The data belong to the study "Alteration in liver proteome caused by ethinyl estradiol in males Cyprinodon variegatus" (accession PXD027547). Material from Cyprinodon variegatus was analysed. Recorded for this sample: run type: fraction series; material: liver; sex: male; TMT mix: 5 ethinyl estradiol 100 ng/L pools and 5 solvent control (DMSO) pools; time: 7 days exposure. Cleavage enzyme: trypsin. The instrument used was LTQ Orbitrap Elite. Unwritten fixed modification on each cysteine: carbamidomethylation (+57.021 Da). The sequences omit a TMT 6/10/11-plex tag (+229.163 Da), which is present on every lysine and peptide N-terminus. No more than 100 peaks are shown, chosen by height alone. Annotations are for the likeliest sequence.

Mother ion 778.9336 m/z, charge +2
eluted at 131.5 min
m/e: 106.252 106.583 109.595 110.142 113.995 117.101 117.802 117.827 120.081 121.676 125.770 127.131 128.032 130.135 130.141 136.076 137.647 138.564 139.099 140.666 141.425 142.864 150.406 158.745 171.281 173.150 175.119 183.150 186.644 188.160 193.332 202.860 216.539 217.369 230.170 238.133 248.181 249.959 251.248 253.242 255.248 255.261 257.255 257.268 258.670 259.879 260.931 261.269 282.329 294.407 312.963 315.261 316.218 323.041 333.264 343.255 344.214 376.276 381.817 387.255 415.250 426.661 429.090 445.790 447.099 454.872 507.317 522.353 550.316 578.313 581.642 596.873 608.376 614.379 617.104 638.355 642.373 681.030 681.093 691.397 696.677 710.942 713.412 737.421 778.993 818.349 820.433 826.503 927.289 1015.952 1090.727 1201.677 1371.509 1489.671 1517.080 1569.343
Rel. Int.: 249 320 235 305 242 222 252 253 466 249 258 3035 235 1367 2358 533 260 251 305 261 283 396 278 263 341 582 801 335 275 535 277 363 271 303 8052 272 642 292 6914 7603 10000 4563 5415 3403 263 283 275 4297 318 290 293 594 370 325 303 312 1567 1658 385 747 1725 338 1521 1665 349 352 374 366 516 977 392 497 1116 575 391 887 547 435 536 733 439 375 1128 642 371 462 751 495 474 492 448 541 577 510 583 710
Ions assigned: 127.131 is reporter, 130.135 is reporter, 130.141 is reporter, 136.076 is imm Y, 230.170 is tag ion, 316.218 is a1, 344.214 is b1, 376.276 is y1, 387.255 is a2, 415.250 is b2, 507.317 is y2, 550.316 is a3, 578.313 is b3, 638.355 is y3, 691.397 is b4, 737.421 is y4, 820.433 is b5
Leading candidate: NAYLEVMMK (confidence 0.90)
Formula: C64[13C]8H119N13[15N]2O18S2 | Mass error: +1.2 ppm | Cleavages seen: 8 of 8 | Protein: Protein disulfide-isomerase A6 (A0A3Q2C8E9) | Location: 313-321 | Species: Cyprinodon variegatus